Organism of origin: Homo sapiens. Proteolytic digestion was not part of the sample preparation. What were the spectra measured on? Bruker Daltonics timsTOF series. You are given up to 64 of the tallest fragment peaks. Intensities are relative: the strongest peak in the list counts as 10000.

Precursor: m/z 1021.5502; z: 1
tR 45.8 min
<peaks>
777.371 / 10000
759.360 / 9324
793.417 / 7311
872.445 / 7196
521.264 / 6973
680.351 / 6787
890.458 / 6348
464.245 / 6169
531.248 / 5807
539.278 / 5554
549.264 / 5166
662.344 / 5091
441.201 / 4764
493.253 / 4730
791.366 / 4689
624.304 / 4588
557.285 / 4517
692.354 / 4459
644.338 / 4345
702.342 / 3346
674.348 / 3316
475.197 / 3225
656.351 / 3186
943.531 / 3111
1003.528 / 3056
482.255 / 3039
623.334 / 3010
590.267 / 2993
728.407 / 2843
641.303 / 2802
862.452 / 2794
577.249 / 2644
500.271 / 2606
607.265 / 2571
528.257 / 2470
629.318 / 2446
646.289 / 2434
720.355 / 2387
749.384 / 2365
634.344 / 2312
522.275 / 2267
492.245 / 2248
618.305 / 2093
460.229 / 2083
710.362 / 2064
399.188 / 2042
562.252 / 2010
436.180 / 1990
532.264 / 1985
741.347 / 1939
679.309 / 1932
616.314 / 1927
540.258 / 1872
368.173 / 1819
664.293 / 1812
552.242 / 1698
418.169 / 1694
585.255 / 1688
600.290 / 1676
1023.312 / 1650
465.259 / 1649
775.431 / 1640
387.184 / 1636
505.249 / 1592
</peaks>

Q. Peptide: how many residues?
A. Peptide length = 10 residues.

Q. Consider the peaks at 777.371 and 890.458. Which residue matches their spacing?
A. Observed 113.087, residue mass 113.084, matched to leucine or isoleucine (L/I).

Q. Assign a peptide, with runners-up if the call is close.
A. EVIGTGYGIL
Est. probability: 99%

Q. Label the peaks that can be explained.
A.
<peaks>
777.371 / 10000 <b8>
759.360 / 9324 <b8-H2O>
793.417 / 7311 <y8>
872.445 / 7196 <b9-H2O>
521.264 / 6973 <?>
680.351 / 6787 <y7>
890.458 / 6348 <b9>
464.245 / 6169 <?>
531.248 / 5807 <?>
539.278 / 5554 <b6-H2O>
549.264 / 5166 <?>
662.344 / 5091 <y7-H2O>
441.201 / 4764 <?>
493.253 / 4730 <?>
791.366 / 4689 <?>
624.304 / 4588 <?>
557.285 / 4517 <b6>
692.354 / 4459 <a7>
644.338 / 4345 <?>
702.342 / 3346 <b7-H2O>
674.348 / 3316 <?>
475.197 / 3225 <?>
656.351 / 3186 <?>
943.531 / 3111 <?>
1003.528 / 3056 <p-H2O>
482.255 / 3039 <b5-H2O>
623.334 / 3010 <y6>
590.267 / 2993 <?>
728.407 / 2843 <?>
641.303 / 2802 <?>
862.452 / 2794 <a9>
577.249 / 2644 <?>
500.271 / 2606 <b5>
607.265 / 2571 <?>
528.257 / 2470 <?>
629.318 / 2446 <?>
646.289 / 2434 <?>
720.355 / 2387 <b7>
749.384 / 2365 <a8>
634.344 / 2312 <?>
522.275 / 2267 <y5>
492.245 / 2248 <?>
618.305 / 2093 <?>
460.229 / 2083 <?>
710.362 / 2064 <?>
399.188 / 2042 <?>
562.252 / 2010 <?>
436.180 / 1990 <?>
532.264 / 1985 <?>
741.347 / 1939 <?>
679.309 / 1932 <?>
616.314 / 1927 <?>
540.258 / 1872 <?>
368.173 / 1819 <?>
664.293 / 1812 <?>
552.242 / 1698 <?>
418.169 / 1694 <?>
585.255 / 1688 <?>
600.290 / 1676 <?>
1023.312 / 1650 <?>
465.259 / 1649 <y4>
775.431 / 1640 <y8-H2O>
387.184 / 1636 <?>
505.249 / 1592 <?>
</peaks>

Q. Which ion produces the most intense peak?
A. The ion b8 gives the peak at m/z 777.371; it corresponds to the first 8 residues (EVIGTGYG), charge 1+.

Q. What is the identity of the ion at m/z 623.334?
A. m/z 623.334 represents y6, namely the last 6 residues (TGYGIL), charge 1+.

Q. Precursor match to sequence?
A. m/z (calc) = 1021.5564; error = -6.1 ppm.